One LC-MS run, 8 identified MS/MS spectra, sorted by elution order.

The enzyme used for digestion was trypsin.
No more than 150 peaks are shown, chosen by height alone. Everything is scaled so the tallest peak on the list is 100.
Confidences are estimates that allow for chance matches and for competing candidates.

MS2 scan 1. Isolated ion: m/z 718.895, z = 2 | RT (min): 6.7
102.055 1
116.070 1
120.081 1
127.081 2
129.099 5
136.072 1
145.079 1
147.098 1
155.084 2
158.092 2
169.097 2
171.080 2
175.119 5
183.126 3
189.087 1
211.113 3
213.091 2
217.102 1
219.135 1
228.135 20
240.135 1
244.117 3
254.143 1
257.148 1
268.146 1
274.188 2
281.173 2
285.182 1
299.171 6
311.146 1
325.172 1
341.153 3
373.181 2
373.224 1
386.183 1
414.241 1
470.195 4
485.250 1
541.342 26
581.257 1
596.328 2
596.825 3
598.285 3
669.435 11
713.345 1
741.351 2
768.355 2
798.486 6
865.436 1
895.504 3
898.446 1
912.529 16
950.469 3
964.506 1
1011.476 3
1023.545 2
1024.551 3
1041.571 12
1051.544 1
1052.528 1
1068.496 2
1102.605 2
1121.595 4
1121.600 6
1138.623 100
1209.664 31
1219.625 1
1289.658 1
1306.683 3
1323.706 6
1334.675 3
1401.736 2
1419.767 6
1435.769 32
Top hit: LNAPENEKPAVVR, probability 99%
Peak assignments:
* 102.055 = Imm-E
* 158.092 = y1-NH3
* 169.097 = internal-AP
* 175.119 = y1
* 228.135 = b2
* 274.188 = y2
* 299.171 = b3
* 541.342 = y5
* 596.328 = y11-H2O^2+
* 596.825 = y11-NH3^2+
* 598.285 = internal-PENEK
* 669.435 = y6
* 768.355 = b7
* 798.486 = y7
* 895.504 = y8-NH3
* 912.529 = y8
* 1024.551 = y9-NH3
* 1041.571 = y9
* 1121.595 = y10-NH3
* 1138.623 = y10
* 1209.664 = y11
* 1306.683 = y12-NH3
* 1323.706 = y12

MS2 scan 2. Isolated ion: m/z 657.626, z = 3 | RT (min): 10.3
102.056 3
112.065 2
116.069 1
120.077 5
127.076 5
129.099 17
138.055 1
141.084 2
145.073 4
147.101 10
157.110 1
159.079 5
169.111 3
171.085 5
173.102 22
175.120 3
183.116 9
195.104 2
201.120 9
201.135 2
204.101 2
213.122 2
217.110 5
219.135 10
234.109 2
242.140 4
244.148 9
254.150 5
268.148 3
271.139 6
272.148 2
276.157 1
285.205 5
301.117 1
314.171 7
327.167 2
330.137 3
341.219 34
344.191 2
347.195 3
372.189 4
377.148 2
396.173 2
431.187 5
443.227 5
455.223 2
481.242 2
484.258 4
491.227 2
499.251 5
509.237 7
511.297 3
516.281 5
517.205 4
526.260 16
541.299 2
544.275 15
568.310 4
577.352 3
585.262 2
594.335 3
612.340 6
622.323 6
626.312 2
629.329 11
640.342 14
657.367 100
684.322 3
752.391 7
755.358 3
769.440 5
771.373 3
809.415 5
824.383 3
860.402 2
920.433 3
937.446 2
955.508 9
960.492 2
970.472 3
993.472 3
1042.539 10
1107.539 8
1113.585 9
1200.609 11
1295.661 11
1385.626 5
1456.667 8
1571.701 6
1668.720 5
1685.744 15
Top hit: DGLNDAYDHQAMGVHAEK, probability 99%
Peak assignments:
* 102.056 = Imm-E
* 276.157 = y2
* 347.195 = y3
* 484.258 = y4
* 622.323 = y6-H2O
* 640.342 = y6
* 684.322 = y12-H2O^2+
* 771.373 = y7
* 970.472 = y9
* 1107.539 = y10
* 1385.626 = y12
* 1456.667 = y13
* 1571.701 = y14
* 1668.720 = y15-NH3
* 1685.744 = y15

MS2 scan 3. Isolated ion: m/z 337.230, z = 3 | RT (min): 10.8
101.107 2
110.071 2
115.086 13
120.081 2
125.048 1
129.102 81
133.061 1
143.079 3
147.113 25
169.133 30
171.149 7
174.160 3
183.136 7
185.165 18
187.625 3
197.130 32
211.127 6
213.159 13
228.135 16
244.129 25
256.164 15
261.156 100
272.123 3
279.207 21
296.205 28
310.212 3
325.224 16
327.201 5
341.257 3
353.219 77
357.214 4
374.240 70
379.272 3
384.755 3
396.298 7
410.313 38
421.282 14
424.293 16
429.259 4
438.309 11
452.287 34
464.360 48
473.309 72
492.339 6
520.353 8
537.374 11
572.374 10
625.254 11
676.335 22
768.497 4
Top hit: IKPVVVINK, probability 99%
Peak assignments:
* 101.107 = Imm-K
* 129.102 = y1-H2O
* 147.113 = y1
* 187.625 = y3^2+
* 244.129 = y2-NH3
* 261.156 = y2
* 310.212 = b6-NH3^2+
* 325.224 = internal-KPV
* 327.201 = internal-VIN
* 357.214 = y3-NH3
* 374.240 = y3
* 384.755 = y7^2+
* 410.313 = a4
* 421.282 = b4-NH3
* 424.293 = internal-KPVV
* 438.309 = b4
* 473.309 = y4
* 520.353 = b5-NH3
* 537.374 = b5
* 572.374 = y5
* 768.497 = y7

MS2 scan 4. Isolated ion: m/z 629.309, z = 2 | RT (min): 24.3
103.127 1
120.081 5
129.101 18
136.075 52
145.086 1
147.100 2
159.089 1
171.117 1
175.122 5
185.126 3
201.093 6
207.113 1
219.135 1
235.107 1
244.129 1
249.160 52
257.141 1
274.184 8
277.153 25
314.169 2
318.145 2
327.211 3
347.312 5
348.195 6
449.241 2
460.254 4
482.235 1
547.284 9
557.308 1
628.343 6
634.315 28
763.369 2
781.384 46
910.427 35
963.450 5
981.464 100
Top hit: YLAEFSSGEVR, probability 99%
Peak assignments:
* 120.081 = Imm-F
* 136.075 = Imm-Y
* 175.122 = y1
* 207.113 = internal-FS-CO
* 235.107 = internal-FS
* 249.160 = a2
* 274.184 = y2
* 277.153 = b2
* 314.169 = internal-LAE
* 348.195 = b3
* 460.254 = y4
* 482.235 = y9-H2O^2+
* 547.284 = y5
* 634.315 = y6
* 763.369 = y7-H2O
* 781.384 = y7
* 910.427 = y8
* 963.450 = y9-H2O
* 981.464 = y9

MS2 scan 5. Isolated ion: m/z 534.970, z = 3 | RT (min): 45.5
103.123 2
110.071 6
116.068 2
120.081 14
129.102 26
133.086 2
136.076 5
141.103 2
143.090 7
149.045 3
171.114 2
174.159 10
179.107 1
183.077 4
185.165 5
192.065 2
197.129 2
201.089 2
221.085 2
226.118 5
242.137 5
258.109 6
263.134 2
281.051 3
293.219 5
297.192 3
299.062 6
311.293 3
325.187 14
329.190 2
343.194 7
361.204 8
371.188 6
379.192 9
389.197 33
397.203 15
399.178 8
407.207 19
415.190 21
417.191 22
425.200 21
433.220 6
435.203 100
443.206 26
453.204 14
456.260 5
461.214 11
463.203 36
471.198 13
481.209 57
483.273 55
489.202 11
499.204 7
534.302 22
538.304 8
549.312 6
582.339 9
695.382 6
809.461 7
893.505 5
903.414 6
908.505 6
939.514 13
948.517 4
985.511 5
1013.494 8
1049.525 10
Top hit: EAGIPAGVVNIVPGPGR, probability 90%
Peak assignments:
* 183.077 = b2-H2O
* 201.089 = b2
* 242.137 = y5^2+
* 258.109 = b3
* 329.190 = y3
* 371.188 = b4
* 483.273 = y5
* 582.339 = y6
* 695.382 = b8
* 809.461 = y8

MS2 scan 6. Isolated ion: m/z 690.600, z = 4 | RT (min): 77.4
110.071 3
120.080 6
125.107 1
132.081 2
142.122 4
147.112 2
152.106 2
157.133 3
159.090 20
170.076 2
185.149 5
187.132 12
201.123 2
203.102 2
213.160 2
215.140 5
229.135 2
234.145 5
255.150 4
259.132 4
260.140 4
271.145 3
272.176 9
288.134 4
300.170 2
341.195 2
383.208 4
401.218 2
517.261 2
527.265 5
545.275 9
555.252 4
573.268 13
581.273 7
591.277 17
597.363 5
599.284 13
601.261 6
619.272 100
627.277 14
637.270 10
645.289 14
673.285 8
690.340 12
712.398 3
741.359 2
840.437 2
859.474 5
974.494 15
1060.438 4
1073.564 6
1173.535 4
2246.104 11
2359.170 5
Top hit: LTWLADTDDKVEADLVDFDHLISK, probability 90%
Peak assignments:
* 110.071 = Imm-H
* 120.080 = Imm-F
* 147.112 = y1
* 159.090 = Imm-W
* 215.140 = b2
* 234.145 = y2
* 383.208 = b3-H2O
* 401.218 = b3
* 712.398 = y6
* 859.474 = y7
* 974.494 = y8
* 1073.564 = y9
* 2246.104 = y20
* 2359.170 = y21

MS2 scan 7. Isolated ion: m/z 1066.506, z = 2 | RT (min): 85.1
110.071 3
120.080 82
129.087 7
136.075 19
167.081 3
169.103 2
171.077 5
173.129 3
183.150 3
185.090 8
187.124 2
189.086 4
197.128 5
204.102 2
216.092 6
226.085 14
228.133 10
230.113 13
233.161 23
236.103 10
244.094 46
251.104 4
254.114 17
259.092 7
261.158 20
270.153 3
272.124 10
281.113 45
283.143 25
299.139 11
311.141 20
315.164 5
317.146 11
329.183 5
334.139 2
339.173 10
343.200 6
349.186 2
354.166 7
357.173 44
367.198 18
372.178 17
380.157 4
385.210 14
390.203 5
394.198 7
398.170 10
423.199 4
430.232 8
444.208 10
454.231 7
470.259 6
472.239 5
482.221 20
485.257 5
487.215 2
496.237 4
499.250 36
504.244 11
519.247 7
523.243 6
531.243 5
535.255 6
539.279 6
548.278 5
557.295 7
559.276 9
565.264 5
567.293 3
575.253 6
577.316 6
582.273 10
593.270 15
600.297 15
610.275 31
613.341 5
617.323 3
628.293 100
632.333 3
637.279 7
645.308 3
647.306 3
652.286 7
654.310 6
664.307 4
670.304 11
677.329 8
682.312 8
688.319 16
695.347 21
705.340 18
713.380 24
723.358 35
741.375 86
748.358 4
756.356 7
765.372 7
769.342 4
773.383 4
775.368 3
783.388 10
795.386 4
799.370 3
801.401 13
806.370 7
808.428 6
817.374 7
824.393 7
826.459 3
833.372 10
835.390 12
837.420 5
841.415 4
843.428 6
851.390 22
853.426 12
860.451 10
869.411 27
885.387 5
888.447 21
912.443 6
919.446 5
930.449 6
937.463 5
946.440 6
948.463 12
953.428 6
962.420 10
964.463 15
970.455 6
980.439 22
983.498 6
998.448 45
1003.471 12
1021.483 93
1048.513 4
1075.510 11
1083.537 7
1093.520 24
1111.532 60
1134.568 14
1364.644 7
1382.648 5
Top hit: FYSTQIEELPSSINELFD, probability 99%
Peak assignments:
* 120.080 = Imm-F
* 136.075 = Imm-Y
* 254.114 = internal-PSS-H2O
* 272.124 = internal-PSS
* 281.113 = y2
* 283.143 = a2
* 311.141 = b2
* 315.164 = internal-SIN
* 317.146 = internal-STQ
* 343.200 = internal-TQI
* 354.166 = internal-IEE-H2O
* 372.178 = internal-IEE
* 380.157 = b3-H2O
* 385.210 = internal-LPSS
* 390.203 = internal-ELF
* 394.198 = y3
* 398.170 = b3
* 430.232 = internal-STQI
* 444.208 = internal-SINE
* 470.259 = internal-INEL
* 472.239 = internal-TQIE
* 499.250 = internal-PSSIN
* 504.244 = internal-NELF
* 523.243 = y4
* 628.293 = internal-PSSINE
* 637.279 = y5
* 841.415 = a7
* 851.390 = b7-H2O
* 869.411 = b7
* 970.455 = a8
* 980.439 = b8-H2O
* 998.448 = b8
* 1003.471 = y9-H2O
* 1021.483 = y9
* 1083.537 = a9
* 1093.520 = b9-H2O
* 1111.532 = b9
* 1134.568 = y10
* 1364.644 = b12-H2O
* 1382.648 = b12

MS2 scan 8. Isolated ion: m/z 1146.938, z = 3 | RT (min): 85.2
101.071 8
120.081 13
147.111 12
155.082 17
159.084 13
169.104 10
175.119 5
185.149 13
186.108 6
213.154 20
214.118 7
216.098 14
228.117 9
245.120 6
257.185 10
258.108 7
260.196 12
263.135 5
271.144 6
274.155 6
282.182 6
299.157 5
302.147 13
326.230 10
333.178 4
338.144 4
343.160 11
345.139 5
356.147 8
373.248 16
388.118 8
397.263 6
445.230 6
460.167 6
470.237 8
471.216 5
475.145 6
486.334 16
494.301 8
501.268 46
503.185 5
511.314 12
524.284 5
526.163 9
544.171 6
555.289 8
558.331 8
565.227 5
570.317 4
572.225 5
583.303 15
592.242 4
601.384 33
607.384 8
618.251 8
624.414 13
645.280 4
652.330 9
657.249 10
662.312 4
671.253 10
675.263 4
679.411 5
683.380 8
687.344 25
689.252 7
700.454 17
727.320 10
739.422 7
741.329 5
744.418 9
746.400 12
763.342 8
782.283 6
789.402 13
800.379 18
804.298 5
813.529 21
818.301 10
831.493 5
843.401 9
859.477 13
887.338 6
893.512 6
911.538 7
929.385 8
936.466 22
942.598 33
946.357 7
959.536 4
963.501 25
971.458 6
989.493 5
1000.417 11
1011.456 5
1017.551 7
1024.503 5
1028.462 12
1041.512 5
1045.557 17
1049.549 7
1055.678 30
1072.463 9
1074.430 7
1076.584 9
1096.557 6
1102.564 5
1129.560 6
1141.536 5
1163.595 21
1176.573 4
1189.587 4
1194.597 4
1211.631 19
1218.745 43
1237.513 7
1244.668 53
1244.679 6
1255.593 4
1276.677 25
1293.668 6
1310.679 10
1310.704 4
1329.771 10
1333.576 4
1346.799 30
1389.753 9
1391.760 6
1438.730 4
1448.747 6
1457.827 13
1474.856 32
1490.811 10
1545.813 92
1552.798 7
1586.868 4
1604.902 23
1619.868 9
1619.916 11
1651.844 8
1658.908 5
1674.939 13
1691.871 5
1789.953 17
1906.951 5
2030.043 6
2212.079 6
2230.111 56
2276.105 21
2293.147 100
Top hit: VLIANIDATANDVQNVEIPGFPAIYLWPAGEK, probability 99%
Peak assignments:
* 101.071 = Imm-Q
* 120.081 = Imm-F
* 147.111 = y1
* 258.108 = internal-AGE
* 282.182 = internal-PAI
* 333.178 = y3
* 343.160 = internal-NID
* 470.237 = internal-PGFPA
* 494.301 = b5-NH3
* 501.268 = y5
* 511.314 = b5
* 558.331 = internal-PAIYL
* 607.384 = b6-NH3
* 624.414 = b6
* 687.344 = y6
* 739.422 = b7
* 893.512 = b9-H2O
* 911.538 = b9
* 963.501 = y8
* 1076.584 = y9
* 1163.595 = y21-NH3^2+
* 1194.597 = b12-NH3
* 1211.631 = b12
* 1244.668 = y11
* 1293.668 = b13-NH3
* 1310.679 = b13
* 1391.760 = y12
* 1438.730 = b14
* 1448.747 = y13
* 1545.813 = y14
* 1552.798 = b15
* 1651.844 = b16
* 1658.908 = y15
* 2030.043 = b20-H2O